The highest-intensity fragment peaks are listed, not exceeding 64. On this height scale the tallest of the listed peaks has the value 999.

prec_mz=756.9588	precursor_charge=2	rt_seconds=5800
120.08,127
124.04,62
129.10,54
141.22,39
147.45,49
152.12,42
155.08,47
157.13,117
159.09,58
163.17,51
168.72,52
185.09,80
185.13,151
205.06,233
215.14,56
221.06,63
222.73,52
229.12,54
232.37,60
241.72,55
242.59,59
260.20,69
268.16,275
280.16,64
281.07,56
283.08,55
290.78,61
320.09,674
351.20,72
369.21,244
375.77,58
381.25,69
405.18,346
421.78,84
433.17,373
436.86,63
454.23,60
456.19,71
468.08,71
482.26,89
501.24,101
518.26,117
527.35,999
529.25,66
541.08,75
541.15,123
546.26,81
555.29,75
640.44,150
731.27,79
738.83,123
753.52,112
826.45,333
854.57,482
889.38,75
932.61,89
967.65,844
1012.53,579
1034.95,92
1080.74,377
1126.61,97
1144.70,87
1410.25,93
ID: GM[Oxidation]DLILTILPGLLK (very high, 99%)
Explained intensity: 57% | Cleavages seen: 9 of 13 | Taxon: Candidatus Thiodictyon | Observed mass: 1511.903 Da
Assignments:
129.10  y1-H2O
155.08  int. PG
205.06  b2
215.14  int. LT
229.12  int. DL
260.20  y2
268.16  int. LPG
320.09  b3
381.25  int. ILPG
405.18  a4
433.17  b4
482.26  b5-CH4SO
518.26  a5
527.35  y5
546.26  b5
640.44  y6
753.52  y7
854.57  y8
967.65  y9
1080.74  y10

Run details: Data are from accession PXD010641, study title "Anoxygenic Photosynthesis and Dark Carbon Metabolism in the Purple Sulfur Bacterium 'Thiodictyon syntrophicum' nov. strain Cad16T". Taxonomy: Candidatus Thiodictyon syntrophicum str. Cad16. Purple sulfur bacterium str. Cad16T cultures were incubated in dialysis bags in the Lake Cadagno chemocline for three months. Samples were taken during day (light) and night (dark) to compare the proteome by label-free quantitative proteomics. Sample conditions: strain: Cad16T; genome: GCA_002813775.1; material: cells from in situ dialysis bag culture; medium: autotrophic Pfennig's medium II; setting: Lake Cadagno chemocline, in situ. The proteins were cleaved with trypsin. Spectra from Q Exactive, fragmentation method HCD.